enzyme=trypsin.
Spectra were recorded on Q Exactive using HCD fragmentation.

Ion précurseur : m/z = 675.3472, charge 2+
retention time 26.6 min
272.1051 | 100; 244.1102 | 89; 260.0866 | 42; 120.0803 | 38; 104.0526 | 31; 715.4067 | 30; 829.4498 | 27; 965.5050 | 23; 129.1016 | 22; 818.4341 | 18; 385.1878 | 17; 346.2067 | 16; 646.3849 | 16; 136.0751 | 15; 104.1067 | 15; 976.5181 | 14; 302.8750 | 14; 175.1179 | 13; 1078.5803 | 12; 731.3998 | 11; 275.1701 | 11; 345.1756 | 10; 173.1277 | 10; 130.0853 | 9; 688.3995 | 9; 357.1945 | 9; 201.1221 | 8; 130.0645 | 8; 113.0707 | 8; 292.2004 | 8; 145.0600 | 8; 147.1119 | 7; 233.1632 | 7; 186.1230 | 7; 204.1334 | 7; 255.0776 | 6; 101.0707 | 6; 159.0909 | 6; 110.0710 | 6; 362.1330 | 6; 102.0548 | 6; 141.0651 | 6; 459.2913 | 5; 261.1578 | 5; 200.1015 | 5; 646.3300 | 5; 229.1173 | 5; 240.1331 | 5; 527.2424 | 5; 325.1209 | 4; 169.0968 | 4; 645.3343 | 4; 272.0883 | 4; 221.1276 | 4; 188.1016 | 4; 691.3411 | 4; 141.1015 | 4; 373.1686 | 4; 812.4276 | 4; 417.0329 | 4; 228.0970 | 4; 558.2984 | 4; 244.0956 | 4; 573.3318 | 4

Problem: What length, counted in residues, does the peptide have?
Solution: Length: 13 residues.

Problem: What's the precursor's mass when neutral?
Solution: 1348.680 Da, from (m/z − 1.00728) × 2.

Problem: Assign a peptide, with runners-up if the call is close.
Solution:
#1 (+26.02)-NMLFSGTNIAAGK, 85%

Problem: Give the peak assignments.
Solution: b2+ 272.1051; a2+ 244.1102; immonium F 120.0803; immonium M 104.0526; y10+ 965.5050; y1-H2O+ 129.1016; y9+ 818.4341; b3+ 385.1878; y4+ 346.2067; y11+ 1078.5803; y8+ 731.3998; y3+ 275.1701; y1-NH3+ 130.0853; a3+ 357.1945; a1+ 113.0707; SG internal 145.0600; y1+ 147.1119; LF-CO internal 233.1632; y2-H2O+ 186.1230; y2+ 204.1334; b2-NH3+ 255.0776; b1+ 141.0651; y5+ 459.2913; LF internal 261.1578; AAG internal 200.1015; y6+ 573.3318

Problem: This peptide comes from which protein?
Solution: Sarcoplasmic/endoplasmic reticulum calcium ATPase 1 (Atp2a1, Q8R429), residues 206 to 218; the same sequence is also encoded elsewhere (other genes: 1).

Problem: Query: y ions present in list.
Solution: y1, y2, y3, y4, y5, y6, y8, y9, y10 and y11.